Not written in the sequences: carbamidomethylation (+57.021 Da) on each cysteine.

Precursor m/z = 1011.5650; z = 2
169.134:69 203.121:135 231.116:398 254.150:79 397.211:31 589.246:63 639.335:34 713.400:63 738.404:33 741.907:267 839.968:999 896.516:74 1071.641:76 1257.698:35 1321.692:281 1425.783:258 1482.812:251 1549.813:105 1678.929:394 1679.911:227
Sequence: MVIPVGPAGEAQQLMLIVR (prob. 90%)
Modified residues: none
Formula: C90H156N24O24S2
Calculated mass: 2021.1166 Da
Matched intensity: 78%
Source protein: Protein-L-isoaspartate O-methyltransferase (pcm, Q88MF0)
Protein's organism: Pseudomonas putida
Observed mass: 2021.115 Da
Peak annotations: 203.121 [a(2)], 231.116 [b(2)], 254.150 [internal PVG], 713.400 [y(13)^2+], 741.907 [y(14)^2+], 839.968 [y(16)^2+], 896.516 [y(17)^2+], 1071.641 [y(9)], 1257.698 [y(11)], 1425.783 [y(13)], 1482.812 [y(14)], 1678.929 [y(16)]

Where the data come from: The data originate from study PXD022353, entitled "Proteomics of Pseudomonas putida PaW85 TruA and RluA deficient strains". The sample analysed here came from Pseudomonas putida KT2440. Sample conditions: strain: PaW85 (KT2440 isogenic); material: whole cells; genotype: rluA deletion; medium: M9 glucose + casamino acids; time: mid-log phase. Digestion enzyme: trypsin. Acquisition instrument: LTQ Orbitrap XL.